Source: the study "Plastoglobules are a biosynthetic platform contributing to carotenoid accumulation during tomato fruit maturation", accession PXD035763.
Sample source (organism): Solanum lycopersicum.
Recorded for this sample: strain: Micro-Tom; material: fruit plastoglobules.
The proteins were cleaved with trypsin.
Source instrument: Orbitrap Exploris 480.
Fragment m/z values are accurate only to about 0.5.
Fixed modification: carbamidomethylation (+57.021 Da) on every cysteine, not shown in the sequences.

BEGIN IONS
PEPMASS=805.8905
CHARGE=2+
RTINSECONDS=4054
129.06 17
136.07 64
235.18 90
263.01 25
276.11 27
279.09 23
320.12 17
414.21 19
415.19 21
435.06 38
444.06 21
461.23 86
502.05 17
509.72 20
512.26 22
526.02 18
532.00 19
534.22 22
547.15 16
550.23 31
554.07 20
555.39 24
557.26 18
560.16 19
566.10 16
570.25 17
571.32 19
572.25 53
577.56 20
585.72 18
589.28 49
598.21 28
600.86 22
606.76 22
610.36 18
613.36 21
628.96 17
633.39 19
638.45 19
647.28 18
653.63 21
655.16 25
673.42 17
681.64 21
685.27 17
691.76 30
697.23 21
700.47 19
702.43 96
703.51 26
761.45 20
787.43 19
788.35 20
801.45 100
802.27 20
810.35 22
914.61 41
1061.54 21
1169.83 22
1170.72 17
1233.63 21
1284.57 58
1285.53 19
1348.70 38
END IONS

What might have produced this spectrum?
{"VYDGDM(+15.99)IVLQGQEK": "firm, 99%"}

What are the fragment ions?
129.06 -> y1-H2O | 136.07 -> immonium Y | 235.18 -> a2 | 263.01 -> b2 | 276.11 -> y2 | 435.06 -> b4 | 461.23 -> y4 | 550.23 -> b5 | 571.32 -> y5-H2O | 572.25 -> y5-NH3 | 589.28 -> y5 | 697.23 -> b6 | 702.43 -> y6 | 703.51 -> y6 iso1 | 801.45 -> y7 | 802.27 -> y7 iso1 | 810.35 -> b7 | 914.61 -> y8 | 1061.54 -> y9 | 1233.63 -> y11 | 1348.70 -> y12

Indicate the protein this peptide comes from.
Rieske domain-containing protein (LOC543677, A0A3Q7JNY6), residues 374 to 387; number of other genes with the same peptide: 1.

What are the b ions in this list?
b2, b4, b5, b6 and b7.

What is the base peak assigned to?
At m/z 801.45 the ion is y7, which denotes the last 7 residues (VLQGQEK), charge 1+.

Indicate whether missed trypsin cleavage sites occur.
No site was missed.